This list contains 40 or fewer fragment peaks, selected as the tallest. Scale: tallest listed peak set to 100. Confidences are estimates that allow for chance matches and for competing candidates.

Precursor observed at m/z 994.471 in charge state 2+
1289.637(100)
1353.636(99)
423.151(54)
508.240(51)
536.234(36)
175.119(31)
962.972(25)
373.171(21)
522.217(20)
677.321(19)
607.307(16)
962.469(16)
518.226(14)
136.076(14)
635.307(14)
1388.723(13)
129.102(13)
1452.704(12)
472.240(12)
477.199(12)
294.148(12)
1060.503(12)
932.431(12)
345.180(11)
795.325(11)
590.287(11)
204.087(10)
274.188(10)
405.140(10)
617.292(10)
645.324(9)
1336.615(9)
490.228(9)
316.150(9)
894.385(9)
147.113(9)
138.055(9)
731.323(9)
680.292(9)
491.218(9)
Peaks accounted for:
m/z 129.102: y1-H2O
m/z 136.076: immonium Y
m/z 147.113: y1
m/z 294.148: y2
m/z 316.150: internal SDI
m/z 373.171: internal GSDI
m/z 405.140: b4-H2O
m/z 423.151: b4
m/z 472.240: internal KVDE
m/z 508.240: a5
m/z 518.226: b5-H2O
m/z 536.234: b5
m/z 607.307: a6
m/z 617.292: b6-H2O
m/z 635.307: b6
m/z 645.324: y11-CH4SO 2+
m/z 677.321: y11 2+
m/z 680.292: y5
m/z 731.323: y6-CH4SO
m/z 795.325: y6
m/z 894.385: y7
m/z 962.469: precursor-CH4SO 2+
m/z 962.972: precursor-CH4SO 2+ isotope
m/z 1289.637: y11-CH4SO
m/z 1336.615: y11-NH3
m/z 1353.636: y11
m/z 1452.704: y12
First choice: YGSDIVPFSKVDEEQM[Oxidation]K, 99%
Chemical formula: C87H134N20O31S; Matched intensity: 79%; Observed mass: 1986.927 Da; Order not shown by the fragments: Y1-D4, P7-K10, E13-Q15

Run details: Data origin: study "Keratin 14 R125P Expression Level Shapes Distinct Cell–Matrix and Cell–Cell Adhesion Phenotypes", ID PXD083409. The sample was sourced from Homo sapiens. Recorded for this sample: material: integrin adhesion complexes from keratinocytes; time: 72 h culture; extract: DTBP-crosslinked integrin adhesion complex isolation, in-gel trypsin digestion. Cleavage enzyme: trypsin. Spectra were acquired on Q Exactive HF.